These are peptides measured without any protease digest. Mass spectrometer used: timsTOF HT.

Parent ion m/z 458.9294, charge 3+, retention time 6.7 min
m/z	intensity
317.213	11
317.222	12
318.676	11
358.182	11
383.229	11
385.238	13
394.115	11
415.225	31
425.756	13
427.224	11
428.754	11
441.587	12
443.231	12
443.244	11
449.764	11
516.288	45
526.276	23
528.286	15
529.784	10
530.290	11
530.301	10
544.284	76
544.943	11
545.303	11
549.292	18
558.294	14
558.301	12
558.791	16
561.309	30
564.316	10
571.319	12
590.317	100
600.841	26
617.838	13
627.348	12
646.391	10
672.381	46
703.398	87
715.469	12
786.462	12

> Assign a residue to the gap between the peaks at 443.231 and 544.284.
Difference 101.053, in line with threonine (T) (residue mass 101.048).

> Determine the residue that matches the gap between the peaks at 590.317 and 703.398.
gap=113.081; residue=leucine or isoleucine (L/I); residue mass=113.084

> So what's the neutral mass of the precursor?
A neutral mass of 1373.766 Da follows from (m/z − 1.00728) × 3.

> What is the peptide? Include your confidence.
#1 RTQGTKIASDGLK (very strong)

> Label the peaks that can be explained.
y3	317.22
b8 2+	428.75
b4	443.23
a5	516.29
b5-H2O	526.28
b10 2+	529.78
b10 2+ isotope	530.29
b5	544.28
b11-H2O 2+	549.29
b11 2+	558.29
b11 2+ isotope	558.79
y6	590.32
b6	672.38
y7	703.40

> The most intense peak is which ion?
m/z 590.317 is due to y6, that is, the last 6 residues (ASDGLK), charge 1+.

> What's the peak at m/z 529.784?
The ion b10 2+ accounts for m/z 529.784: the first 10 residues (RTQGTKIASD), charge 2+.

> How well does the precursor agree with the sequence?
A theoretical m/z of 458.9282 puts the error at +2.7 ppm.